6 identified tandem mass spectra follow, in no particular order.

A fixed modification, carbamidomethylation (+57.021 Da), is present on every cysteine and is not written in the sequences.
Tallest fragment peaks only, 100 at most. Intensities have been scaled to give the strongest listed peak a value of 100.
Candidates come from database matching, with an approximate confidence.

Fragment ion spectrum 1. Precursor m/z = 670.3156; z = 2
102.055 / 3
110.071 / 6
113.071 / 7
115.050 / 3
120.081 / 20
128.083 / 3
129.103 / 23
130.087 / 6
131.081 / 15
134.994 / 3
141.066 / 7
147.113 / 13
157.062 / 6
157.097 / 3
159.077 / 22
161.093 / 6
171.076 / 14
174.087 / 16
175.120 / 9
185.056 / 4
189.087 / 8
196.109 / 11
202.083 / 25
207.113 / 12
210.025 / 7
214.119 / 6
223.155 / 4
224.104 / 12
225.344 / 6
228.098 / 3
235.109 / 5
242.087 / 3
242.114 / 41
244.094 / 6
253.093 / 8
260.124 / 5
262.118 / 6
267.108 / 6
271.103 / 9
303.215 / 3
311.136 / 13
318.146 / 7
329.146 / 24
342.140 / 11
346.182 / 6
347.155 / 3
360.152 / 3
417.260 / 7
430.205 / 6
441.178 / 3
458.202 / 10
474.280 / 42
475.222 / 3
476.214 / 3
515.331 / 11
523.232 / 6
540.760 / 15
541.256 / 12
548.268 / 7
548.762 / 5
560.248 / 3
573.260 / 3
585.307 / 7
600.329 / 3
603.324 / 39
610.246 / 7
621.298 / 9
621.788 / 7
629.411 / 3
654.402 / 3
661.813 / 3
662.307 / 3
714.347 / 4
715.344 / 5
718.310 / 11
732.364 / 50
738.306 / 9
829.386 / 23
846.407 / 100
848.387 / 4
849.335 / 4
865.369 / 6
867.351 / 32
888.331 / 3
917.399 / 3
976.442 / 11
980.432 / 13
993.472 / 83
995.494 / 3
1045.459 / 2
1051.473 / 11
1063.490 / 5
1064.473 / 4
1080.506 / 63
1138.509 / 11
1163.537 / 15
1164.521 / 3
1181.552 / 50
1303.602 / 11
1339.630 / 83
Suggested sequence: GTTSFNEEGNRK
P(correct): 99%
Modified residues: none
Explained intensity: 67%
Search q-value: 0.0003
Fragment assignments: 102.055 = Imm-E; 120.081 = Imm-F; 129.103 = y1-H2O; 130.087 = y1-NH3; 131.081 = a2; 141.066 = b2-H2O; 147.113 = y1; 159.077 = b2; 161.093 = int. TS-CO; 171.076 = int. TS-H2O; 189.087 = int. TS; 207.113 = int. SF-CO; 235.109 = int. SF; 242.114 = b3-H2O; 244.094 = int. NE; 260.124 = b3; 262.118 = int. FN; 303.215 = y2; 329.146 = b4-H2O; 347.155 = b4; 417.260 = y3; 474.280 = y4; 476.214 = b5-H2O; 540.760 = y9++; 585.307 = y5-H2O; 603.324 = y5; 661.813 = precursor-NH3++; 714.347 = y6-H2O; 715.344 = y6-NH3; 732.364 = y6; 829.386 = y7-NH3; 846.407 = y7; 849.335 = b8-NH3; 976.442 = y8-NH3; 993.472 = y8; 1063.490 = y9-NH3; 1080.506 = y9; 1163.537 = y10-H2O; 1164.521 = y10-NH3; 1181.552 = y10; 1339.630 = precursor

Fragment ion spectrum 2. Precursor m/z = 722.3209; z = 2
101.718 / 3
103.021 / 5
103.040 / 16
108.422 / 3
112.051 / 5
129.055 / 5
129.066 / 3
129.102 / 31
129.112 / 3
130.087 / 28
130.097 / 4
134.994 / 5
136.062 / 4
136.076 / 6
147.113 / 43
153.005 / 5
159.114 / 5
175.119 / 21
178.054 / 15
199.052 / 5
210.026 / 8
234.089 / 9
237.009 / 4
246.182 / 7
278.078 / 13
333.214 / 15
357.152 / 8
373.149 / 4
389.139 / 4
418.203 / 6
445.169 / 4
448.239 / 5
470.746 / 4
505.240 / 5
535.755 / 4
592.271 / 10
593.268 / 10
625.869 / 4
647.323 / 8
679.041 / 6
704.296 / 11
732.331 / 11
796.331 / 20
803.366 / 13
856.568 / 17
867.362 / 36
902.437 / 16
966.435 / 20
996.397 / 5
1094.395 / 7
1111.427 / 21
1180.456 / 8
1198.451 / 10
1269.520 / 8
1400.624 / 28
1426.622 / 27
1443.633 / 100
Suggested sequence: M(ox)TESPSSM(ox)LDSVK
P(correct): 90%
Modified residues: oxidation on M1 and oxidation on M8
Explained intensity: 38%
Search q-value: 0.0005
Fragment assignments: 129.102 = y1-H2O; 130.087 = y1-NH3; 147.113 = y1; 246.182 = y2; 333.214 = y3; 448.239 = y4; 996.397 = b9; 1111.427 = b10; 1180.456 = b11-H2O; 1198.451 = b11; 1443.633 = precursor

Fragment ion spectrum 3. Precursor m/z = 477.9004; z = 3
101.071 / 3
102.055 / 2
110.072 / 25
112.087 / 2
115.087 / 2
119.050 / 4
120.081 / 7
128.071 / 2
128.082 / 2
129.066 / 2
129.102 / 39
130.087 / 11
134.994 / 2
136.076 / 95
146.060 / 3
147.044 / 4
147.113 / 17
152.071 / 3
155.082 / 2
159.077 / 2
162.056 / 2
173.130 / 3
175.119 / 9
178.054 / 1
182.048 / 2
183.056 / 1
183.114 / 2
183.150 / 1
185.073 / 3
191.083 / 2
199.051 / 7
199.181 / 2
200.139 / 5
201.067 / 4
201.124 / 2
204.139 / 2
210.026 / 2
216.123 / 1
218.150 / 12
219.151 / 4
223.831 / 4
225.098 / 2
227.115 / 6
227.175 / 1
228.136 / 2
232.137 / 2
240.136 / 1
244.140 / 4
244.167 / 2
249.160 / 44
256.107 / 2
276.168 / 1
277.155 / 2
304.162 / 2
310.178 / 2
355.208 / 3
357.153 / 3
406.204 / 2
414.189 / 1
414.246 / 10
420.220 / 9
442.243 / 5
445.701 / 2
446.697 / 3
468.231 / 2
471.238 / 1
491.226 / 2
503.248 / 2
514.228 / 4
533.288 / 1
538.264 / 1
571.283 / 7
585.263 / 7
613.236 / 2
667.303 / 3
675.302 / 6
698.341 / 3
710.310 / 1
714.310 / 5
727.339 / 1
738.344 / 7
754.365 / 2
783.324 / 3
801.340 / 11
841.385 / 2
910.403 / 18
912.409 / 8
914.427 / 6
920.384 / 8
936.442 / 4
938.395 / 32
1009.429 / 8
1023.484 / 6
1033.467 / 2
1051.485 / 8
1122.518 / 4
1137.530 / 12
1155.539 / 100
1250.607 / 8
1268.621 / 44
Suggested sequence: YISRPEDESHAK
P(correct): 99%
Modified residues: none
Explained intensity: 61%
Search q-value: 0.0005
Fragment assignments: 102.055 = Imm-E; 110.072 = Imm-H; 112.087 = Imm-R-NH3; 129.102 = y1-H2O; 130.087 = y1-NH3; 136.076 = Imm-Y; 147.113 = y1; 200.139 = y2-H2O; 201.124 = y2-NH3; 218.150 = y2; 225.098 = int. SH; 244.140 = int. SR; 249.160 = a2; 277.155 = b2; 355.208 = y3; 442.243 = y4; 571.283 = y5; 912.409 = y8; 1051.485 = y9-NH3; 1137.530 = y10-H2O; 1155.539 = y10; 1250.607 = y11-H2O; 1268.621 = y11

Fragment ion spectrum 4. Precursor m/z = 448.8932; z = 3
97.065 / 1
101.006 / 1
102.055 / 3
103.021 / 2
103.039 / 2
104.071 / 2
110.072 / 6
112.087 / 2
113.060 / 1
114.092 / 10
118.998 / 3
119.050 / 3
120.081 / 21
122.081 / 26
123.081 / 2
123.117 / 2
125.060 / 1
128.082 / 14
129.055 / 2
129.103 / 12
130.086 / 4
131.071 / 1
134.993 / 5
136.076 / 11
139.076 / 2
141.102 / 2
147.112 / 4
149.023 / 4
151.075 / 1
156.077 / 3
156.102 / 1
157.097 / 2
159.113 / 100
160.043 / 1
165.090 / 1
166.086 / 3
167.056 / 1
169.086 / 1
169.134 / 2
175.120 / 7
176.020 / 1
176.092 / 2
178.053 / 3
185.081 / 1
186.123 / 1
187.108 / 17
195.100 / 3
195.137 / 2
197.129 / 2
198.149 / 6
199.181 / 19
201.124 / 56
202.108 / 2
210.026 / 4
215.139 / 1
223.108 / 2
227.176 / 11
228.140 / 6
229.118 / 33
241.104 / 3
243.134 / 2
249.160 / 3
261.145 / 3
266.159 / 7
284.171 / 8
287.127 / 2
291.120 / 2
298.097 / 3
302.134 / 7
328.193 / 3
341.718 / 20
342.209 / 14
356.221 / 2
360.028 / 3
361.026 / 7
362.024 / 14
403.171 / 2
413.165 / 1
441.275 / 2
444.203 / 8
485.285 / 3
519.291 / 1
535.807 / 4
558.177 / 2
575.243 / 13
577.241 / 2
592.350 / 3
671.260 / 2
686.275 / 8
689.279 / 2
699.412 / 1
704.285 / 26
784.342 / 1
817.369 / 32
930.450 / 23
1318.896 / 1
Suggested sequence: SVDILLEMCHK
P(correct): 99%
Modified residues: only the fixed ones
Explained intensity: 41%
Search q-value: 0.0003
Fragment assignments: 102.055 = Imm-E; 110.072 = Imm-H; 129.103 = y1-H2O; 130.086 = y1-NH3; 147.112 = y1; 159.113 = a2; 187.108 = b2; 266.159 = y2-H2O; 284.171 = y2; 302.134 = b3; 444.203 = y3; 558.177 = int. EMCH; 575.243 = y4; 686.275 = y5-H2O; 704.285 = y5; 817.369 = y6; 930.450 = y7

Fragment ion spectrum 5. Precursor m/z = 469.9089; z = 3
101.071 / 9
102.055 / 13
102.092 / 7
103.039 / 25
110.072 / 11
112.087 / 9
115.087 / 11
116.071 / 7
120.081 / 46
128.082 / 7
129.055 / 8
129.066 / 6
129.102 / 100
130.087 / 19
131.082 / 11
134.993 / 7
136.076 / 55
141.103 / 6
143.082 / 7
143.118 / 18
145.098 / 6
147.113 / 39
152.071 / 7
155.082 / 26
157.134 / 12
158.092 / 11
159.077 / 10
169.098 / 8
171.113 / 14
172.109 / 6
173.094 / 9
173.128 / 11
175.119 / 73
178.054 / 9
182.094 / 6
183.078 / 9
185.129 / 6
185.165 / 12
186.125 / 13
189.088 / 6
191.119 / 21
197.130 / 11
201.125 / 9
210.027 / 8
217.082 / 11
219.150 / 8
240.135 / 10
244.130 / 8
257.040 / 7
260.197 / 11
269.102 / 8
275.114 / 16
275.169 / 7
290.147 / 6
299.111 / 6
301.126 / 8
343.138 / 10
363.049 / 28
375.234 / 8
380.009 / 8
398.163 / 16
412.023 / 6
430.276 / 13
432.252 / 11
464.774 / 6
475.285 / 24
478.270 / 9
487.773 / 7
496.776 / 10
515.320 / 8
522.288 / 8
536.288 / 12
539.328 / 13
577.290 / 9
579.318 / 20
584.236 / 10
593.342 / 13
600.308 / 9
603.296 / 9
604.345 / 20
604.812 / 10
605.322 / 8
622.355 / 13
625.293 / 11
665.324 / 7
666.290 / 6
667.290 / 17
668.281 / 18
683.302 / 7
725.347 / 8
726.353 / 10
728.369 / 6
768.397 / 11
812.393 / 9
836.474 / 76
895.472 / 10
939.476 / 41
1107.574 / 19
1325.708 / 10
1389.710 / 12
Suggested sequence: QATDEGVKTAM(ox)LK
P(correct): 99%
Modified residues: oxidation on M11
Explained intensity: 24%
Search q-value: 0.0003
Fragment assignments: 101.071 = a1; 102.055 = Imm-E; 129.102 = y1-H2O; 130.087 = y1-NH3; 147.113 = y1; 172.109 = a2; 182.094 = b2-H2O; 183.078 = b2-NH3; 260.197 = y2; 398.163 = b4-H2O; 432.252 = y8++; 464.774 = y9-CH4SO++; 478.270 = y4; 487.773 = y9-H2O++; 496.776 = y9++; 515.320 = y5-CH4SO; 579.318 = y5; 584.236 = b6-H2O; 604.812 = y11++; 683.302 = b7-H2O; 1107.574 = y10

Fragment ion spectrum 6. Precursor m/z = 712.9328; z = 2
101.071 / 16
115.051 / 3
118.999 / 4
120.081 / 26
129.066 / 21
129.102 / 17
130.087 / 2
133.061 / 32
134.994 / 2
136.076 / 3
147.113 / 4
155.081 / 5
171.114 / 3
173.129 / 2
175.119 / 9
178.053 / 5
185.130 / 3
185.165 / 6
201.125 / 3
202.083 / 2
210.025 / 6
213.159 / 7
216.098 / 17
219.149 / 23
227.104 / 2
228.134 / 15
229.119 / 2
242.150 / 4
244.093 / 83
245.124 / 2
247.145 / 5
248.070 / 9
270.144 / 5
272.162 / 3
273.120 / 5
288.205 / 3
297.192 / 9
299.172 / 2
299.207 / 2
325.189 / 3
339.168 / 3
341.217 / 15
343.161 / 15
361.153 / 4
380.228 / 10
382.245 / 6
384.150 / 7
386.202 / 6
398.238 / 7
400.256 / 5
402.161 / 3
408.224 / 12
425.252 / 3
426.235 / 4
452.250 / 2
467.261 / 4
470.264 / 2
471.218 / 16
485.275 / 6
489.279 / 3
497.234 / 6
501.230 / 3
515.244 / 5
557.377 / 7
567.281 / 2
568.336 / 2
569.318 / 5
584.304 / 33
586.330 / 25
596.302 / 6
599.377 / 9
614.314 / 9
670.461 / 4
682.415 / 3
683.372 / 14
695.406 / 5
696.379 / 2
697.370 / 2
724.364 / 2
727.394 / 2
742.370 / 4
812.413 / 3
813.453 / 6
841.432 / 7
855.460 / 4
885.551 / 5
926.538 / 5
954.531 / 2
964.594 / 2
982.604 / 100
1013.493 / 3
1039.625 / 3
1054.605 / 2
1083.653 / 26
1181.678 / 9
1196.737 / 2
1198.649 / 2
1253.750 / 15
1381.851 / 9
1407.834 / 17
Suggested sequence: NILRLQSTAAIPK
P(correct): 90%
Modified residues: none
Explained intensity: 10%
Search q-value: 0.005
Fragment assignments: 101.071 = Imm-Q; 129.102 = y1-H2O; 130.087 = y1-NH3; 147.113 = y1; 228.134 = b2; 341.217 = b3; 599.377 = y11++; 926.538 = b8; 1181.678 = b11

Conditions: Species in the dataset: Chlamydomonas reinhardtii and Saccharomyces cerevisiae. Peptides were produced with trypsin as the protease. The instrument used was Q Exactive HF. Multiply charged fragments may be listed at their singly charged m/z, since the data were charge-deconvoluted.